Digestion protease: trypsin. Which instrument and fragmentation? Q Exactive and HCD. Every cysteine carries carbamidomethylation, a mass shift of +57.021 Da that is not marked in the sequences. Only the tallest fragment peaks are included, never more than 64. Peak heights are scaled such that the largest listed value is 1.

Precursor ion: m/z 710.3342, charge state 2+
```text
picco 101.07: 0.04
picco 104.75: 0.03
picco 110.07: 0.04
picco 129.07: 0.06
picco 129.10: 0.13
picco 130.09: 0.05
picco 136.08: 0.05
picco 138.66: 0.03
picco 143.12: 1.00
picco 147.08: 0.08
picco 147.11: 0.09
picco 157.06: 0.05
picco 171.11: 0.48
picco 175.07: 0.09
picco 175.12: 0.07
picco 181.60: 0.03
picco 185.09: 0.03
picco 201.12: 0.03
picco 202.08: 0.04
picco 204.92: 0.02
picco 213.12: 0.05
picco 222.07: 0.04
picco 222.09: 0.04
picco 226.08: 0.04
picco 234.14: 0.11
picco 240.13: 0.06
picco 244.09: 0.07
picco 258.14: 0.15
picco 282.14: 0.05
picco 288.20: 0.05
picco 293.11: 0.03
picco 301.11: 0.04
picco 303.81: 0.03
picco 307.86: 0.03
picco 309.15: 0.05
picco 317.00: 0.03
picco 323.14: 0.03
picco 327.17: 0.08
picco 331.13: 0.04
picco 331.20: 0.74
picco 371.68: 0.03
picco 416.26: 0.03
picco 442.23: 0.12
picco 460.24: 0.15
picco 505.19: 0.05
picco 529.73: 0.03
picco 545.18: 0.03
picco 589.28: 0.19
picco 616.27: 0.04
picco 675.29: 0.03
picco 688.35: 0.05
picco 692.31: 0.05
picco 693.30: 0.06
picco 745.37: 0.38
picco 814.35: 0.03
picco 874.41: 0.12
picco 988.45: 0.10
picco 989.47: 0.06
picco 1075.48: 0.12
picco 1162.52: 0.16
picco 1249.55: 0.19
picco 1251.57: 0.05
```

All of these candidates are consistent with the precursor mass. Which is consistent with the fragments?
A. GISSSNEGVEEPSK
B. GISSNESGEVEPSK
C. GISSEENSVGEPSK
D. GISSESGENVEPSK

Which one? A, GISSSNEGVEEPSK.

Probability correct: 99%
Labelled peaks: 143.12 -> a2, 331.20 -> y3, 171.11 -> b2, 745.37 -> y7, 589.28 -> y5, 1249.55 -> y12, 1162.52 -> y11, 460.24 -> y4, 258.14 -> b3, 129.10 -> y1-18, 1075.48 -> y10, 874.41 -> y8, 442.23 -> y4-18, 234.14 -> y2, 988.45 -> y9, 175.07 -> internal-SS, 147.11 -> y1, 327.17 -> b4-18, 147.08 -> internal-SS-28, 244.09 -> internal-NE, 240.13 -> b3-18, 688.35 -> y6, 157.06 -> internal-SS-18, 130.09 -> y1-17, 202.08 -> internal-SN, 616.27 -> y12-18^2, 301.11 -> internal-NEG, 185.09 -> internal-PS, 814.35 -> b9-17, 201.12 -> internal-IS, 529.73 -> y10-17^2, 675.29 -> b7